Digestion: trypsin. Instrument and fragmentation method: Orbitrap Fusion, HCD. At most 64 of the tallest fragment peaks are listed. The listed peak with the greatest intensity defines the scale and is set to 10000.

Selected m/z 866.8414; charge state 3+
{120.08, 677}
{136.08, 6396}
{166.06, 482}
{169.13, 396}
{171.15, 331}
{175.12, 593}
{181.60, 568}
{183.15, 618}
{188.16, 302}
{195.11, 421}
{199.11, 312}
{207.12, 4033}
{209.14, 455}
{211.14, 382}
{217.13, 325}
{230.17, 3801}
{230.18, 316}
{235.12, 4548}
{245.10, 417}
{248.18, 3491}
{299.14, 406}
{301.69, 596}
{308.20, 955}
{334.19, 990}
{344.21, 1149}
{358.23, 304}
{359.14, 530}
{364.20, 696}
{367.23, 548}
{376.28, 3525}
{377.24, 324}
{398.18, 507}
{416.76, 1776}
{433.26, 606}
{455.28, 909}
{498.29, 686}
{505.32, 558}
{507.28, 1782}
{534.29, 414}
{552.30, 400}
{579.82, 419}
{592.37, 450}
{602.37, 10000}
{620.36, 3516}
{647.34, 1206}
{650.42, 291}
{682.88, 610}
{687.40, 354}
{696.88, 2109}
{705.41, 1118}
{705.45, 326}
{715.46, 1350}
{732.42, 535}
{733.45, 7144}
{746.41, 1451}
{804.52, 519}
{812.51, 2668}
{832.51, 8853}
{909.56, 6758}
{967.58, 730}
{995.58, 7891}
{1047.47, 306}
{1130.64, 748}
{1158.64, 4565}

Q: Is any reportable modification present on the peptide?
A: Yes. Mods: a TMT 6/10/11-plex tag on the N-terminus and a TMT 6/10/11-plex tag on K18.

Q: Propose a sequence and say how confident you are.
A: {"(+229.16)-NYLLVYYPHVVVPPLPEK(+229.16)": 0.99}

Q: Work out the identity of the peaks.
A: 136.08 imm. Y; 183.15 int PL-CO; 195.11 int PP; 207.12 int PH-CO; 211.14 int PL; 230.17 cleaved tag; 235.12 int PH; 301.69 y3 2+; 308.20 int PPL; 334.19 int PHV; 344.21 b1; 358.23 y4 2+; 376.28 y1; 398.18 int YPH; 433.26 int PHVV; 455.28 y6 2+; 505.32 y2; 507.28 b2; 534.29 int PPLPE; 592.37 a3; 602.37 y3; 620.36 b3; 696.88 b9 2+; 705.45 a4; 715.46 y4; 733.45 b4; 746.41 b10 2+; 804.52 a5; 812.51 y5; 832.51 b5; 909.56 y6; 967.58 a6; 995.58 b6; 1130.64 a7; 1158.64 b7

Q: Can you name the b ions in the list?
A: b1, b2, b3, b4, b5, b6, b7, b9 and b10.